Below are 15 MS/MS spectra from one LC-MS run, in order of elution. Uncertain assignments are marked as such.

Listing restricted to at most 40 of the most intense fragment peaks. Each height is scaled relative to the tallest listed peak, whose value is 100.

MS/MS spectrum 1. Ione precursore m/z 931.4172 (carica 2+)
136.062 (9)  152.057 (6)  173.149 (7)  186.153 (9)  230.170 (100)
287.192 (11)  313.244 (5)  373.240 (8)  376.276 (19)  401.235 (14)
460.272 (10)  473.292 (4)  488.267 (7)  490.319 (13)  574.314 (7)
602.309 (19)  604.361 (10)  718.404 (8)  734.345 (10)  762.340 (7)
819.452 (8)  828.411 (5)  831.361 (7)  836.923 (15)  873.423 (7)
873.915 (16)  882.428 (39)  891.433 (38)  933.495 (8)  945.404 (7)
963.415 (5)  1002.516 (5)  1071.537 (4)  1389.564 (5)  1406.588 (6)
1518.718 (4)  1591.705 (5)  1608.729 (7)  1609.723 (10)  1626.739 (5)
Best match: [+229.1629]-GNSNC[+57.0215]S[+79.9663]NTNNNK[+229.1629]
Assignment confidence: 0.98
Alternatives: none in contention
PTMs: a TMT 6/10/11-plex tag on the N-terminus, carbamidomethylation on C5, phosphorylation on S6 and a TMT 6/10/11-plex tag on K12
Chemical formula: C63[13C]8H119N22[15N]2O30PS
Stretches of unproven order: none
Annotated peaks: {"tag ion": 230.170, "b1": 287.192, "a2": 373.240, "y1": 376.276, "b2": 401.235, "a3": 460.272, "y2-NH3": 473.292, "b3": 488.267, "y2": 490.319, "a4": 574.314, "b4": 602.309, "y3": 604.361, "y4": 718.404, "a5": 734.345, "b5": 762.340, "y5": 819.452, "b6-H3PO4": 831.361, "precursor-H3PO4++": 882.428, "y6": 933.495, "b7-H3PO4": 945.404, "y7-H3PO4": 1002.516}

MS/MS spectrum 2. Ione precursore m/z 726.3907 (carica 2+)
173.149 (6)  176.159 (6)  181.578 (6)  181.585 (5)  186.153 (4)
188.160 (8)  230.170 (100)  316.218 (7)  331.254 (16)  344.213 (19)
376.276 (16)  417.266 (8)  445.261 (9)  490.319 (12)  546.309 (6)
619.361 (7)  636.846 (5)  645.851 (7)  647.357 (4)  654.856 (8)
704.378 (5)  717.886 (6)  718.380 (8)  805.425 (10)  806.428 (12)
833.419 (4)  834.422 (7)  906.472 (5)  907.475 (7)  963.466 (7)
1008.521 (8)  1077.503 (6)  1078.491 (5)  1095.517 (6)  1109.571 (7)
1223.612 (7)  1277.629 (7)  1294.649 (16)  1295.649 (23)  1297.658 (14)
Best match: [+229.1629]-NTTTGEENK[+229.1629]
Assignment confidence: 0.99
Alternatives: none in contention
PTMs: a TMT 6/10/11-plex tag on the N-terminus and a TMT 6/10/11-plex tag on K9
Chemical formula: C54[13C]8H104N14[15N]2O23
Stretches of unproven order: none
Annotated peaks: {"tag ion": 230.170, "a1": 316.218, "b1": 344.213, "y1": 376.276, "a2": 417.266, "b2": 445.261, "y2": 490.319, "b3": 546.309, "y3": 619.361, "b4": 647.357, "b5": 704.378, "y5": 805.425, "b6": 833.419, "y6": 906.472}

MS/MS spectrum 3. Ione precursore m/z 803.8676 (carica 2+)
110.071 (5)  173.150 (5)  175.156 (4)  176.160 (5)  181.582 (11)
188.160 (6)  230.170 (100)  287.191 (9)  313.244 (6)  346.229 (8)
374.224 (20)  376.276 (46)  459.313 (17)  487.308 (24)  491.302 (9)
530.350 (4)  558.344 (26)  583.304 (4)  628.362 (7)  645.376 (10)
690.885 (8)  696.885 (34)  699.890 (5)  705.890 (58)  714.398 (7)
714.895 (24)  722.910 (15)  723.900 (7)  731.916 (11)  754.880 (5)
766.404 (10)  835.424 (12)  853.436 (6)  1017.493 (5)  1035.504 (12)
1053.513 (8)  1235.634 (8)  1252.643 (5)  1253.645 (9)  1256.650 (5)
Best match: [+229.1629]-GSIASS[+79.9663]S[+79.9663]HDK[+229.1629]
Assignment confidence: 0.95
Alternatives: none in contention
PTMs: a TMT 6/10/11-plex tag on the N-terminus, phosphorylation on S6, phosphorylation on S7 and a TMT 6/10/11-plex tag on K10
Chemical formula: C55[13C]8H107N15[15N]2O27P2
Stretches of unproven order: none
Annotated peaks: {"imm H": 110.071, "tag ion": 230.170, "b1": 287.191, "a2": 346.229, "b2": 374.224, "y1": 376.276, "a3": 459.313, "b3": 487.308, "y2": 491.302, "a4": 530.350, "b4": 558.344, "y3": 628.362, "b5": 645.376, "b6-H3PO4": 714.398, "precursor-H3PO4++": 754.880}

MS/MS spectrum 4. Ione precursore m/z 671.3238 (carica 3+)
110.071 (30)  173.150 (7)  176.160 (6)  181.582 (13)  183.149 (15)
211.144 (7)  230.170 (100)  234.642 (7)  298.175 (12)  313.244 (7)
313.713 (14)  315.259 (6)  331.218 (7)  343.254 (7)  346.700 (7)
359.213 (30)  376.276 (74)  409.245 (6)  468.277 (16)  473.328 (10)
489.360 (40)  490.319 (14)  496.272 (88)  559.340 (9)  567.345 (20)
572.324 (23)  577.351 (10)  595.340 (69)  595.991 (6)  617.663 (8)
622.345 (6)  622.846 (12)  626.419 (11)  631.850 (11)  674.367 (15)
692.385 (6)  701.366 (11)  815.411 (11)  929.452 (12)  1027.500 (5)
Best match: [+229.1629]-EHVPLS[+79.9663]SNM[+15.9949]DSNK[+229.1629]
Assignment confidence: 0.55
Alternatives: [+229.1629]-EHVPLSS[+79.9663]NM[+15.9949]DSNK[+229.1629] 0.30; [+229.1629]-EHVPLSSNM[+15.9949]DS[+79.9663]NK[+229.1629] 0.15
The doubt is over which residue is modified.
Annotated peaks (first sequence): {"imm H": 110.071, "int. PL-CO": 183.149, "int. PL": 211.144, "tag ion": 230.170, "b3++": 298.175, "a1": 331.218, "b4++": 346.700, "b1": 359.213, "y1": 376.276, "a2": 468.277, "y2": 490.319, "b2": 496.272, "y3-H2O": 559.340, "a3": 567.345, "y3": 577.351, "b3": 595.340, "y4-H2O": 674.367}

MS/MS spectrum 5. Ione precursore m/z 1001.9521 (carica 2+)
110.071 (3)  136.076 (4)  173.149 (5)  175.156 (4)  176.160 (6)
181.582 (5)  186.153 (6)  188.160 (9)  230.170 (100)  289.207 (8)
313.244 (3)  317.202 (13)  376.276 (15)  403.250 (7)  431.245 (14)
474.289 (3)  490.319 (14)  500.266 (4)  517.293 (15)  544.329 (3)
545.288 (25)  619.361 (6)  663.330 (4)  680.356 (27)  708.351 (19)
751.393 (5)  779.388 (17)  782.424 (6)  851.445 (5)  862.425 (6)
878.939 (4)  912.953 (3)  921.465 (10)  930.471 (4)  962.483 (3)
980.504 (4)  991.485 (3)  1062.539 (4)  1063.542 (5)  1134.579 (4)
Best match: [+229.1629]-SNNYAM[+15.9949]QS[+79.9663]YENK[+229.1629]
Assignment confidence: 0.99
Alternatives: none in contention
PTMs: a TMT 6/10/11-plex tag on the N-terminus, oxidation on M6, phosphorylation on S8 and a TMT 6/10/11-plex tag on K12
Chemical formula: C76[13C]8H130N19[15N]2O31PS
Stretches of unproven order: M6-S8
Annotated peaks: {"imm Y": 136.076, "tag ion": 230.170, "a1": 289.207, "b1": 317.202, "y1": 376.276, "a2": 403.250, "b2": 431.245, "y2": 490.319, "a3": 517.293, "b3": 545.288, "y3": 619.361, "a4": 680.356, "b4": 708.351, "a5": 751.393, "b5": 779.388, "y4": 782.424, "y5-H3PO4": 851.445, "b6-CH4SO": 862.425}

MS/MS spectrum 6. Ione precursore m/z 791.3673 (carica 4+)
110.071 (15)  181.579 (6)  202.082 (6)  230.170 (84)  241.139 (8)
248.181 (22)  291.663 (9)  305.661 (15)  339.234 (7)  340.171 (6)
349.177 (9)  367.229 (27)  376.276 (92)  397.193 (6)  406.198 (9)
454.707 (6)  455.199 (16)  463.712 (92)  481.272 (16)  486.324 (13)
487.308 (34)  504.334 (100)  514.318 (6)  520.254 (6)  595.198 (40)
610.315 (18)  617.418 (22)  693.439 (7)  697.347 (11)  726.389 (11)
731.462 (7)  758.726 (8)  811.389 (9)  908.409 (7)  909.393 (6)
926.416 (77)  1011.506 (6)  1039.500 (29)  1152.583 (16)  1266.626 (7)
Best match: [+229.1629]-HNESNDLINNNS[+79.9663]HDDTTSNNLQK[+229.1629]
Assignment confidence: 0.35
Alternatives: [+229.1629]-HNESNDLINNNSHDDTTS[+79.9663]NNLQK[+229.1629] 0.25; [+229.1629]-HNESNDLINNNSHDDT[+79.9663]TSNNLQK[+229.1629] 0.20; [+229.1629]-HNESNDLINNNSHDDTT[+79.9663]SNNLQK[+229.1629] 0.20
The doubt is over which residue is modified.
Annotated peaks (first sequence): {"imm H": 110.071, "int. SN": 202.082, "tag ion": 230.170, "b2++": 241.139, "b3++": 305.661, "a1": 339.234, "b4-H2O++": 340.171, "b4++": 349.177, "b1": 367.229, "y1": 376.276, "b5-H2O++": 397.193, "b5++": 406.198, "b6-H2O++": 454.707, "b6-NH3++": 455.199, "b6++": 463.712, "b2": 481.272, "y2-H2O": 486.324, "y2-NH3": 487.308, "y2": 504.334, "b7++": 520.254, "b3": 610.315, "y3": 617.418, "b4": 697.347, "y4": 731.462, "b5": 811.389, "b6-H2O": 908.409, "b6-NH3": 909.393, "b6": 926.416, "a7": 1011.506, "b7": 1039.500, "b8": 1152.583, "b9": 1266.626}

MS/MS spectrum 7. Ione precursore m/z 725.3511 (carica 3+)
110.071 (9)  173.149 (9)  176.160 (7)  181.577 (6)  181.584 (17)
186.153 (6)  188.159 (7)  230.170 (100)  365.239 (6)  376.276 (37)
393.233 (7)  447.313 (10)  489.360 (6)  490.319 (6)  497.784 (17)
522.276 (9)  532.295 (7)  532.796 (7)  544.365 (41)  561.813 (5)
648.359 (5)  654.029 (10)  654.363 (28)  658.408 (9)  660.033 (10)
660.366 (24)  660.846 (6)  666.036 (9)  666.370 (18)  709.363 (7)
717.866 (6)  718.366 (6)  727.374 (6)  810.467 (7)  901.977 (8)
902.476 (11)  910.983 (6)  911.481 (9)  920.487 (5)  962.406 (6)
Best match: [+229.1629]-YEK[+229.1629]DS[+79.9663]S[+79.9663]STNPAK[+229.1629]
Assignment confidence: 0.35
Alternatives: [+229.1629]-YEK[+229.1629]DS[+79.9663]SS[+79.9663]TNPAK[+229.1629] 0.30; [+229.1629]-YEK[+229.1629]DS[+79.9663]SST[+79.9663]NPAK[+229.1629] 0.20
The doubt is over which residue is modified.
Annotated peaks (first sequence): {"tag ion": 230.170, "a1": 365.239, "y1": 376.276, "b1": 393.233, "y2": 447.313, "b4++": 497.784, "b2": 522.276, "b5-H3PO4++": 532.295, "b5-H3PO4++ isotope": 532.796, "y3": 544.365, "y4": 658.408}

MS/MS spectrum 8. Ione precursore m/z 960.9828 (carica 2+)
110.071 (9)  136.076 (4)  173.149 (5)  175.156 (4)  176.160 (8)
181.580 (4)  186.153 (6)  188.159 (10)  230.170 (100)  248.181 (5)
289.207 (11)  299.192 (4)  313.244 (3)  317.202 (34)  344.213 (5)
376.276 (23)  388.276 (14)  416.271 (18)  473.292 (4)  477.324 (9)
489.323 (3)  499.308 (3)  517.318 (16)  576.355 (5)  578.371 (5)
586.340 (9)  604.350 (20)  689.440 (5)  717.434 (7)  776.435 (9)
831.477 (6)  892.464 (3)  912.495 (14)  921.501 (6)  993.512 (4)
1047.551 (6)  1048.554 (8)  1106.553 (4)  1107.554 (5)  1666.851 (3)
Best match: [+229.1629]-SVTSINTDES[+79.9663]TTK[+229.1629]
Assignment confidence: 0.98
Alternatives: none in contention
PTMs: a TMT 6/10/11-plex tag on the N-terminus, phosphorylation on S10 and a TMT 6/10/11-plex tag on K13
Chemical formula: C71[13C]8H136N17[15N]2O33P
Stretches of unproven order: T7-D8, E9-S10
Annotated peaks: {"tag ion": 230.170, "a1": 289.207, "b1": 317.202, "y1": 376.276, "a2": 388.276, "b2": 416.271, "y2": 477.324, "a3": 489.323, "b3-H2O": 499.308, "b3": 517.318, "a4": 576.355, "y3": 578.371, "b4-H2O": 586.340, "b4": 604.350, "a5": 689.440, "b5": 717.434, "y5-H3PO4": 776.435, "b6": 831.477, "b8": 1047.551, "b8 isotope": 1048.554, "y8-H3PO4": 1106.553, "y8-H3PO4 isotope": 1107.554}

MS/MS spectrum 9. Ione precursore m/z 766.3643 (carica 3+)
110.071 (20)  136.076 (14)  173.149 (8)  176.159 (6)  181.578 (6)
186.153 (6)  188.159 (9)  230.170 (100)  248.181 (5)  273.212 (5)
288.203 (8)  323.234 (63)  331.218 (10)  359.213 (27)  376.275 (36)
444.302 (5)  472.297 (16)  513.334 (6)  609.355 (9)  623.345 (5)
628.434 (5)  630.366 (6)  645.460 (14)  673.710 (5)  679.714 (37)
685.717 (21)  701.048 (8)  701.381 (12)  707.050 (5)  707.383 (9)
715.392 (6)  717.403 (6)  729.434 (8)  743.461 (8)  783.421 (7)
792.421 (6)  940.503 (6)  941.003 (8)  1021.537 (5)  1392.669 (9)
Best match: [+229.1629]-ELHS[+79.9663]NSM[+15.9949]GY[+79.9663]IDIRK[+229.1629]
Assignment confidence: 0.45
Alternatives: [+229.1629]-ELHS[+79.9663]NS[+79.9663]M[+15.9949]GYIDIRK[+229.1629] 0.25; [+229.1629]-ELHSNS[+79.9663]M[+15.9949]GY[+79.9663]IDIRK[+229.1629] 0.15
The doubt is over which residue is modified.
Annotated peaks (first sequence): {"imm H": 110.071, "imm Y": 136.076, "tag ion": 230.170, "y3++": 323.234, "a1": 331.218, "b1": 359.213, "y1": 376.275, "a2": 444.302, "b2": 472.297, "b3": 609.355, "y3-NH3": 628.434, "y3": 645.460, "y4-NH3": 743.461, "b5-H3PO4": 792.421}

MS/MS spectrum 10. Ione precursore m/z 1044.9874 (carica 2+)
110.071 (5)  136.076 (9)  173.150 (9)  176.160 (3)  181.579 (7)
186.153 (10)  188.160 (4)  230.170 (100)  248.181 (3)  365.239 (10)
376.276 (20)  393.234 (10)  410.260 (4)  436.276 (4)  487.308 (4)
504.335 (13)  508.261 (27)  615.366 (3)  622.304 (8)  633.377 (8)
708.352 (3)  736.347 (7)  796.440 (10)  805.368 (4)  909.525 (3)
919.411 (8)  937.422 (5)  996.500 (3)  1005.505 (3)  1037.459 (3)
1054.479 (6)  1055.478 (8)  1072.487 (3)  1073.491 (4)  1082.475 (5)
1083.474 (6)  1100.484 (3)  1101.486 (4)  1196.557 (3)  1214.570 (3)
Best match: [+229.1629]-YDNNS[+79.9663]NYIYEQK[+229.1629]
Assignment confidence: 0.90
Alternatives: [+229.1629]-YDNNSNY[+79.9663]IYEQK[+229.1629] 0.05
The doubt is over which residue is modified.
PTMs: a TMT 6/10/11-plex tag on the N-terminus, phosphorylation on S5 and a TMT 6/10/11-plex tag on K12
Chemical formula: C84[13C]8H136N19[15N]2O32P
Stretches of unproven order: S5-Y7
Annotated peaks (first sequence): {"imm Y": 136.076, "tag ion": 230.170, "a1": 365.239, "y1": 376.276, "b1": 393.234, "y2-NH3": 487.308, "y2": 504.335, "b2": 508.261, "y3-H2O": 615.366, "b3": 622.304, "y3": 633.377, "a4": 708.352, "b4": 736.347, "y4": 796.440, "b5-H3PO4": 805.368, "y5": 909.525, "b6-H3PO4": 919.411, "b7-H3PO4": 1082.475}

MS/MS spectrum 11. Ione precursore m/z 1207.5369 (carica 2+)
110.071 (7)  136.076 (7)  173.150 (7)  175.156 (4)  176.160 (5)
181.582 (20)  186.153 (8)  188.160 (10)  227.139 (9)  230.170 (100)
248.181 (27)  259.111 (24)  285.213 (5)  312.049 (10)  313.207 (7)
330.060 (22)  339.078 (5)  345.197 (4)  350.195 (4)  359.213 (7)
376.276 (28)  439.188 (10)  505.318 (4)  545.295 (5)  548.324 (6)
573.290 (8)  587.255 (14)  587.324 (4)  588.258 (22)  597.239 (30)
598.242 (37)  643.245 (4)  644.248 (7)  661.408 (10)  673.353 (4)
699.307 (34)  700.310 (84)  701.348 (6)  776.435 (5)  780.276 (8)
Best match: [+229.1629]-M[+15.9949]MEQTS[+79.9663]DYNNVDLGDK[+229.1629]
Assignment confidence: 0.35
Alternatives: [+229.1629]-M[+15.9949]MEQTSDY[+79.9663]NNVDLGDK[+229.1629] 0.25; [+229.1629]-M[+15.9949]MEQT[+79.9663]SDYNNVDLGDK[+229.1629] 0.20; [+229.1629]-MM[+15.9949]EQT[+79.9663]SDYNNVDLGDK[+229.1629] 0.10
The doubt is over which residue is modified.
Annotated peaks (first sequence): {"imm Y": 136.076, "tag ion": 230.170, "y1": 376.276, "y3": 548.324, "b3-CH4SO": 573.290, "y4": 661.408, "b4-CH4SO": 701.348, "y5": 776.435}

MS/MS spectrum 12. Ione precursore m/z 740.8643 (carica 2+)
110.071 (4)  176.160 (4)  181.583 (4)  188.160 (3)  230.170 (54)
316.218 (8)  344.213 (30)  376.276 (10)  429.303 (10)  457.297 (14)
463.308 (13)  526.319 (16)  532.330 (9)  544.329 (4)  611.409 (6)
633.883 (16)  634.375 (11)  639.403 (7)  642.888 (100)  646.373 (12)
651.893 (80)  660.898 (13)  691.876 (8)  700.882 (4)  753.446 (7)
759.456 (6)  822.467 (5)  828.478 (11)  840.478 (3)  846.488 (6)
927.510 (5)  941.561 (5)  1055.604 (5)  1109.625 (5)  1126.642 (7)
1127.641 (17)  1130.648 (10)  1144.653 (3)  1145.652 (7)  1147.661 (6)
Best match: [+229.1629]-NLS[+79.9663]LNS[+79.9663]SK[+229.1629]
Assignment confidence: 0.90
Alternatives: [+229.1629]-NLS[+79.9663]LNSS[+79.9663]K[+229.1629] 0.10
The doubt is over which residue is modified.
PTMs: a TMT 6/10/11-plex tag on the N-terminus, phosphorylation on S3, phosphorylation on S6 and a TMT 6/10/11-plex tag on K8
Chemical formula: C51[13C]8H105N13[15N]2O24P2
Stretches of unproven order: S3-S6
Annotated peaks (first sequence): {"tag ion": 230.170, "a1": 316.218, "b1": 344.213, "y1": 376.276, "a2": 429.303, "b2": 457.297, "y2": 463.308, "b3-H3PO4": 526.319, "y3-H3PO4": 532.330, "b4-H3PO4": 639.403, "y4-H3PO4": 646.373, "precursor-H3PO4++": 691.876, "b5-H3PO4": 753.446, "y5-H3PO4": 759.456}

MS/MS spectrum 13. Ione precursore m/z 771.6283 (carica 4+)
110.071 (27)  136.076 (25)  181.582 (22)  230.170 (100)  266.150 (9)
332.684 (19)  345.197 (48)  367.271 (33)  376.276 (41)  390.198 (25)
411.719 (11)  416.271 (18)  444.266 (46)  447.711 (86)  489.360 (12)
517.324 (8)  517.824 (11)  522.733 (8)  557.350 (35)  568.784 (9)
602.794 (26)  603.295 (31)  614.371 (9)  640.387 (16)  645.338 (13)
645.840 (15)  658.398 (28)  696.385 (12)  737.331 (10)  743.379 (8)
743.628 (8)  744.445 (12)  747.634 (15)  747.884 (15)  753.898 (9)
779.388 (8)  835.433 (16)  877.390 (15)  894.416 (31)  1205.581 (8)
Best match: [+229.1629]-RYDDDIQS[+79.9663]IYDNNEGQDK[+229.1629]K[+229.1629]
Assignment confidence: 0.85
Alternatives: none in contention
PTMs: a TMT 6/10/11-plex tag on the N-terminus, phosphorylation on S8, a TMT 6/10/11-plex tag on K18 and a TMT 6/10/11-plex tag on K19
Chemical formula: C120[13C]12H207N31[15N]3O48P
Stretches of unproven order: R1-D3, I6-E14, G15-D17
Annotated peaks: {"imm Y": 136.076, "tag ion": 230.170, "b3++": 332.684, "y2++": 367.271, "y1": 376.276, "b4++": 390.198, "y3-NH3++": 416.271, "b5++": 447.711, "y5++": 517.324, "b8-H3PO4++": 602.794, "b8-H3PO4++ isotope": 603.295, "b4": 779.388, "b5-NH3": 877.390, "b5": 894.416}

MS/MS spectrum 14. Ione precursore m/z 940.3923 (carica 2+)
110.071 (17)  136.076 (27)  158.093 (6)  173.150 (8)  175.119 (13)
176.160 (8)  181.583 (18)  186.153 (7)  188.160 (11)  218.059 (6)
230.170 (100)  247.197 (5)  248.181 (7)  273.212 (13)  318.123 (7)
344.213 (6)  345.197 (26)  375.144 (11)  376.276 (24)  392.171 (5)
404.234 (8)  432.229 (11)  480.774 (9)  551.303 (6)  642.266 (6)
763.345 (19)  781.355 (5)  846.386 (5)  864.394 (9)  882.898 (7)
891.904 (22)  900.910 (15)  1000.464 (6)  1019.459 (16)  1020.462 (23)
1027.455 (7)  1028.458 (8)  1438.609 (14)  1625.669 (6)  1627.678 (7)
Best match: [+229.1629]-DSFS[+79.9663]DTYISYGC[+57.0215]R
Assignment confidence: 0.85
Alternatives: [+229.1629]-DSFSDT[+79.9663]YISYGC[+57.0215]R 0.15
The doubt is over which residue is modified.
PTMs: a TMT 6/10/11-plex tag on the N-terminus, phosphorylation on S4 and carbamidomethylation on C12
Chemical formula: C75[13C]4H116N18[15N]O30PS
Stretches of unproven order: F3-D5, T6-I8, S9-Y10, G11-C12
Annotated peaks (first sequence): {"imm Y": 136.076, "y1-NH3": 158.093, "y1": 175.119, "tag ion": 230.170, "y2-NH3": 318.123, "b1": 345.197, "y3-NH3": 375.144, "y3": 392.171, "a2": 404.234, "b2": 432.229, "a3": 551.303, "y5": 642.266, "b5-H3PO4": 763.345, "b6-H3PO4": 864.394, "y8": 1019.459, "b7-H3PO4": 1027.455, "b7-H3PO4 isotope": 1028.458}

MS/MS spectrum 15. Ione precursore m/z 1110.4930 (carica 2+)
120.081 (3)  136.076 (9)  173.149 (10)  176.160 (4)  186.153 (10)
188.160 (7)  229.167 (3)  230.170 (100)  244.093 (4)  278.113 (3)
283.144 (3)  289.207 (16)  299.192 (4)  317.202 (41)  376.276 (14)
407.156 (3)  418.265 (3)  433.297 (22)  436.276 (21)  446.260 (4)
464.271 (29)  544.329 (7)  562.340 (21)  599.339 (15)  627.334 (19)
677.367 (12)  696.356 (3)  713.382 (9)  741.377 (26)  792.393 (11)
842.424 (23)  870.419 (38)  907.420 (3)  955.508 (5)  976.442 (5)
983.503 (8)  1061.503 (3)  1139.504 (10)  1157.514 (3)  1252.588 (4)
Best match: [+229.1629]-SFYNEIYS[+79.9663]DDDEGK[+229.1629]
Assignment confidence: 0.99
Alternatives: none in contention
PTMs: a TMT 6/10/11-plex tag on the N-terminus, phosphorylation on S8 and a TMT 6/10/11-plex tag on K14
Chemical formula: C89[13C]8H141N18[15N]2O37P
Stretches of unproven order: Y7-S8
Annotated peaks: {"imm F": 120.081, "imm Y": 136.076, "tag ion": 230.170, "int. NE": 244.093, "int. YN": 278.113, "a1": 289.207, "b1": 317.202, "y1": 376.276, "int. YNE": 407.156, "y2": 433.297, "a2": 436.276, "b2-H2O": 446.260, "b2": 464.271, "y3-H2O": 544.329, "y3": 562.340, "a3": 599.339, "b3": 627.334, "y4": 677.367, "a4": 713.382, "b4": 741.377, "y5": 792.393, "a5": 842.424, "b5": 870.419, "y6": 907.420, "a6": 955.508, "y7-H3PO4": 976.442, "b6": 983.503, "precursor-H3PO4++": 1061.503, "y8-H3PO4": 1139.504, "y9-H3PO4": 1252.588}

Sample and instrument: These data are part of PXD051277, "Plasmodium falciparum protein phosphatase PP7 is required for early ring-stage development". Organism of origin: Plasmodium falciparum 3D7. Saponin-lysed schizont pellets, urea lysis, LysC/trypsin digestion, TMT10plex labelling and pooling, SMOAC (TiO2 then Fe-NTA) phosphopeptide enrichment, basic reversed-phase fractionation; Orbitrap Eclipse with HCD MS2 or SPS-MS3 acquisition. Protease used: trypsin. Spectra were recorded on Orbitrap Eclipse using HCD fragmentation.